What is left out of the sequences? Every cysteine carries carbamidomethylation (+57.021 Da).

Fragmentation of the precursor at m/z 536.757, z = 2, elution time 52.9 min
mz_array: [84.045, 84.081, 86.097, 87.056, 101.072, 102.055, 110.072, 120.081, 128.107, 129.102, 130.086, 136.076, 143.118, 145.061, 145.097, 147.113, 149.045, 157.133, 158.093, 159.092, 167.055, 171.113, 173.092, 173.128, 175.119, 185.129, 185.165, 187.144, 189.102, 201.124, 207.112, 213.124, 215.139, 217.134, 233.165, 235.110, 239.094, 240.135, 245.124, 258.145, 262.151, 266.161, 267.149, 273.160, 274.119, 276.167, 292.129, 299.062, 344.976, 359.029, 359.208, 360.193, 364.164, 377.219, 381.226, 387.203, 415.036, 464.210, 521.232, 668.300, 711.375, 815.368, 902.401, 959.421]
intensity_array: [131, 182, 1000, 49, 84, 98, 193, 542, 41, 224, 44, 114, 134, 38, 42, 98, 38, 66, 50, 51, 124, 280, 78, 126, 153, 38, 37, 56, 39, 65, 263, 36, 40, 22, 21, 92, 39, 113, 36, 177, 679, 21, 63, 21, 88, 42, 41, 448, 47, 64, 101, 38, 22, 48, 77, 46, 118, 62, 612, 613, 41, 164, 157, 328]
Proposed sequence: LGSFFGSDSR (99%)
Formula: C47H69N13O16
Share of listed intensity explained: 63%
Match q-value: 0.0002
Taxon: Dreissena polymorpha
Precursor neutral mass: 1071.499 Da
Order not fixed by the main ion series: S7-D8
Explained peaks:
| m/z | ion |
|---|---|
| 86.097 | imm L/I |
| 120.081 | imm F |
| 143.118 | a2 |
| 145.061 | GS internal |
| 158.093 | y1-17 |
| 171.113 | b2 |
| 175.119 | y1 |
| 207.112 | SF-28 internal |
| 235.110 | SF internal |
| 240.135 | b3-18 |
| 245.124 | y2-17 |
| 258.145 | b3 |
| 262.151 | y2 |
| 274.119 | GSF-18 internal |
| 292.129 | GSF internal |
| 387.203 | b4-18 |
| 464.210 | y4 |
| 521.232 | y5 |
| 668.300 | y6 |
| 815.368 | y7 |
| 902.401 | y8 |
| 959.421 | y9 |

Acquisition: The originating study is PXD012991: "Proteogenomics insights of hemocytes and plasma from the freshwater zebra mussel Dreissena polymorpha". Sample origin: Dreissena polymorpha. Protein digestion was performed with trypsin. For these measurements the instrument was Q Exactive.